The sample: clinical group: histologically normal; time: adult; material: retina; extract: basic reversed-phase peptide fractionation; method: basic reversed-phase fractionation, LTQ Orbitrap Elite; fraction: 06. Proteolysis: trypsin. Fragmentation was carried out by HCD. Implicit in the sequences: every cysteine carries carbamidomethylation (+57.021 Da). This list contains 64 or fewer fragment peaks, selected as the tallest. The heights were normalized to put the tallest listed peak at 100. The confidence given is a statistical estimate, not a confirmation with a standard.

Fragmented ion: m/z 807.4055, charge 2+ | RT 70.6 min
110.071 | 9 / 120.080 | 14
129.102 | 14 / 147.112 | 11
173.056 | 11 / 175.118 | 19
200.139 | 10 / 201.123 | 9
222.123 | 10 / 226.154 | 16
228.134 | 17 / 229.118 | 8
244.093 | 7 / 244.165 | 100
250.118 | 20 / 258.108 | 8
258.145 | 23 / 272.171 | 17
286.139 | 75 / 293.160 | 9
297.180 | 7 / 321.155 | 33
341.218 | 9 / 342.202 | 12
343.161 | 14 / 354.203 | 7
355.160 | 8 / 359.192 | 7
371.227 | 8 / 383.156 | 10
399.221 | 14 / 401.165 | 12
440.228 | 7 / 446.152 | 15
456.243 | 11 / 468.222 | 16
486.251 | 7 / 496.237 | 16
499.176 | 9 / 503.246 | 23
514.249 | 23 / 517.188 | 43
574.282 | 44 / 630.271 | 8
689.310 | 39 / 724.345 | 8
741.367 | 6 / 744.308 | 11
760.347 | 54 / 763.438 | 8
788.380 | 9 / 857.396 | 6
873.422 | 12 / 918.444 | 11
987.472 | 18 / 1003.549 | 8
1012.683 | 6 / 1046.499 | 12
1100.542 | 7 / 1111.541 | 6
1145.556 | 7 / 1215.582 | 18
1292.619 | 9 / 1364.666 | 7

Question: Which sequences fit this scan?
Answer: {"DGLLDLNIAN[Deamidated]AGSDPK": 0.99}

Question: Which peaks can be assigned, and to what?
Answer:
mz,ion
129.102,y1-H2O
147.112,y1
173.056,b2
200.139,int. LN-CO
201.123,int. LD-CO
226.154,y2-H2O
228.134,int. LN
229.118,int. LD
244.093,int. N[Deamidated]AG
244.165,y2
258.108,int. AN[Deamidated]A
258.145,a3
286.139,b3
341.218,int. LNI
342.202,int. LLD
343.161,int. DLN
359.192,y3
371.227,a4
399.221,b4
456.243,int. LDLN
486.251,a5
496.237,b5-H2O
503.246,y5
514.249,b5
574.282,y6
689.310,y7
724.345,b7-NH3
760.347,y8
873.422,y9
987.472,y10
1215.582,y12

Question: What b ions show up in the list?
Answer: b2, b3, b4 and b5.

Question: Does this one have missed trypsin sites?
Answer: It has none.

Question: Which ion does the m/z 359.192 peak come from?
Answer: The peak at m/z 359.192 is the ion y3, which here means the last 3 residues (DPK), charge 1+.

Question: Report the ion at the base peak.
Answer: It is y2 at m/z 244.165: the last 2 residues (PK), charge 1+.